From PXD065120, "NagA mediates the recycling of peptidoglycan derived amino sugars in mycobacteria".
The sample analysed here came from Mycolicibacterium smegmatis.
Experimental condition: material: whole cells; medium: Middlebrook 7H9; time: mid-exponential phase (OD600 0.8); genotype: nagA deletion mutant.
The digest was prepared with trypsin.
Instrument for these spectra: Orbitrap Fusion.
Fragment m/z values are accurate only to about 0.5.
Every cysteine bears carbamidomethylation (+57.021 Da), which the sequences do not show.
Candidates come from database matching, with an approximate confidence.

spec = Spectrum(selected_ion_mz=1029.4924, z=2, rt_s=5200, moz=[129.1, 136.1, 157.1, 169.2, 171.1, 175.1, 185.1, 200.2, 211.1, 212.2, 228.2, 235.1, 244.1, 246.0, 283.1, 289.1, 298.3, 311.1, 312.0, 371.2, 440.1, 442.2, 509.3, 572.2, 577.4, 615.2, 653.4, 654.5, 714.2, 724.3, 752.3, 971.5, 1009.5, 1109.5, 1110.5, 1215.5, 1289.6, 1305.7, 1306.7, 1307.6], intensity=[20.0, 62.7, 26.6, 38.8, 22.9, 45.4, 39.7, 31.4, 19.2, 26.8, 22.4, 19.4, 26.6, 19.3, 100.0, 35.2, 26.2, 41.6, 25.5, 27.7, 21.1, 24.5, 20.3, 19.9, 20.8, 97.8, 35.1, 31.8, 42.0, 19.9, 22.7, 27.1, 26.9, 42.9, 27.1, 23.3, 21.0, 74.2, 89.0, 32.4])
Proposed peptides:
- AIADLPFDEDASVVPNDGGR (confidence 90%)
Mods: none
Calculated monoisotopic mass: 2056.9702 Da
Intensity explained: 28%
Bonds covered: 8 of 19
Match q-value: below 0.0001
Protein match: ferredoxin--NADP(+) reductase (fprB, I7GEM3)
Position in protein: 413-432
Species: Mycolicibacterium smegmatis
Stretches of unproven order: A1-I2, A3-D4, L5-D8, E9-D10, A11-V13, P15-D17
Annotation: [(615.2, "y6"), (175.1, "y1"), (714.2, "y7"), (185.1, "b2"), (289.1, "y3"), (371.2, "b4"), (971.5, "y10"), (157.1, "a2 or y1-H2O"), (1215.5, "y12"), (228.2, "a3")]